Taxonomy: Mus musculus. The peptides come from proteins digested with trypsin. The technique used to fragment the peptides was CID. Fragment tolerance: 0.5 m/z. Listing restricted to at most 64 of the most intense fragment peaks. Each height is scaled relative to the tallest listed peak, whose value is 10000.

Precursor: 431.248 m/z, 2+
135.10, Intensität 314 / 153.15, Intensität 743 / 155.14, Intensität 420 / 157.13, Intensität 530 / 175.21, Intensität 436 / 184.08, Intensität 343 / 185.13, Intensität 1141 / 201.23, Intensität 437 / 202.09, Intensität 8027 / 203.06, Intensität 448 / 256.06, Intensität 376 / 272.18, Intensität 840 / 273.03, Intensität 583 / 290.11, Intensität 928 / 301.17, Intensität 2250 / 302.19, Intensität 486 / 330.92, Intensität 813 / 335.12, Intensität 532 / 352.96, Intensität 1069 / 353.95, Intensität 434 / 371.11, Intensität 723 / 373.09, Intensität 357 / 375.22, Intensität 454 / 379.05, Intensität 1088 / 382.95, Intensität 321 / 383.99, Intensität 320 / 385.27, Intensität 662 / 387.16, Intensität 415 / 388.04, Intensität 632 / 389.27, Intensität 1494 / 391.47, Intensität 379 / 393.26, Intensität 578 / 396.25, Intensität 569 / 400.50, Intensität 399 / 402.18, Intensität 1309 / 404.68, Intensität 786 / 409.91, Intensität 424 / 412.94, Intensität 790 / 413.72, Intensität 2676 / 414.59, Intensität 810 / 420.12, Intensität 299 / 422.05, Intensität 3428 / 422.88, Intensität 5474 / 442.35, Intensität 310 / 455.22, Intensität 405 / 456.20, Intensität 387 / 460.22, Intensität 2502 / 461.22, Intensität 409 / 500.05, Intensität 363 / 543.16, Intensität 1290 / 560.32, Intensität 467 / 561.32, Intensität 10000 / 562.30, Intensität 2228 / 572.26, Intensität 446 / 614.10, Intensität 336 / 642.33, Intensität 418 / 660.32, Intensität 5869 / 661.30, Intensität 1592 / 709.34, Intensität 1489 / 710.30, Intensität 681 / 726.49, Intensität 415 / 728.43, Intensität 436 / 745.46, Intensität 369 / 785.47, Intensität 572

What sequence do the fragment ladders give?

Precursor m/z = 431.248, charge = 2+, neutral mass = 860.481 Da.

y series, read from the C-terminus, starting from water plus a proton (19.018):
y 153.15: +134.13 = a gap, left open
y 290.11: +136.96 = H
y 389.27: +99.16 = V
y 460.22: +70.95 = A
y 561.32: +101.10 = T
y 660.32: +99.00 = V
Last y ion to MH+: 201.17 = a gap, perhaps N + S

From the N-terminus, the b series, with one proton (1.007) as its origin:
b2 202.09: +201.08 = a gap, perhaps N + S
b3 301.17: +99.08 = V
b4 402.18: +101.01 = T
b6 572.26: +170.08 = a gap, perhaps A + V, or G + L/I
b7 709.34: +137.08 = H
Gap from the last b ion to MH+ - H2O: 134.14 = a gap, left open

From these steps alone: <gap 201.08>VTAVH<gap 134.13>.

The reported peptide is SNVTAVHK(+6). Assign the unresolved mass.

201.08: SN, 201.075 by calculation
134.13: K(+6), 134.115 by calculation
Whole peptide: calculated 860.481 Da, measured 860.481.

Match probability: 99%
Ions assigned:
135.10	y1-18
153.15	y1
184.08	b2-18
185.13	b2-17
202.09	b2
272.18	y2-18
290.11	y2
301.17	b3
330.92	y6^2+
389.27	y3
402.18	b4
422.05	parent-18^2+
455.22	b5-18
460.22	y4
461.22	y4 isotope
561.32	y5
562.30	y5 isotope
572.26	b6
642.33	y6-18
660.32	y6
661.30	y6 isotope
709.34	b7
710.30	b7 isotope